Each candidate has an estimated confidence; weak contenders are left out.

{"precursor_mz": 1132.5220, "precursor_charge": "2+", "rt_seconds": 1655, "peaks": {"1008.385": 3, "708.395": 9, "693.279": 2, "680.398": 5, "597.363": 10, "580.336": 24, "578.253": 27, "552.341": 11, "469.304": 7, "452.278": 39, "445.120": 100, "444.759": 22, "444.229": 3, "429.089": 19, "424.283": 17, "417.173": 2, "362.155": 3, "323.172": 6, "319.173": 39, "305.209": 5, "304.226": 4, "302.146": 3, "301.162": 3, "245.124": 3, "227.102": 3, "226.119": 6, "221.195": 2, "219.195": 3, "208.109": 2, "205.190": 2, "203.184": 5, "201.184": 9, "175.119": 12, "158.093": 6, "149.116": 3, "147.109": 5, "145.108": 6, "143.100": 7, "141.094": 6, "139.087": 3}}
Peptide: [+304.2054]-FQQPPQPEGEEDGSDGSR
ID confidence: probable
PTMs: an iTRAQ 8-plex tag on the N-terminus; Elemental formula: C87[13C]7H142N27[15N]O37; Intensity explained: 50%; Cleavages seen: 8 of 17; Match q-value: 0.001; Protein: tRNA (cytosine(34)-C(5))-methyltransferase (Nsun2, D4A3S8); Location: 35-52; Measured neutral mass: 2263.029 Da; Order not fixed by the main ion series: P4-E8, G9-E11, G13-D15, G16-S17
Interpreted peaks: 158.093: y1-NH3, 175.119: y1, 226.119: int(QP), 227.102: int(PE), 245.124: y2-NH3, 301.162: y3-H2O, 302.146: y3-NH3, 305.209: cleaved tag, 319.173: y3, 323.172: int(QPP), 417.173: y4-NH3, 424.283: a1, 452.278: b1, 552.341: a2, 578.253: y6, 580.336: b2, 680.398: a3, 693.279: y7, 708.395: b3, 1008.385: y10

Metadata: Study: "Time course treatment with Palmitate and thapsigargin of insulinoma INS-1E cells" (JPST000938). The sample was obtained from Rattus rattus. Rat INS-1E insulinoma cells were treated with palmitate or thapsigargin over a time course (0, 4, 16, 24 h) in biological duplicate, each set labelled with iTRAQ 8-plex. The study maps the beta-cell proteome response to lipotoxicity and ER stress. Sample conditions: material: INS-1E insulinoma cells; strain: INS-1E. Digested with trypsin. Recorded with HCD fragmentation (instrument: LTQ Orbitrap Velos).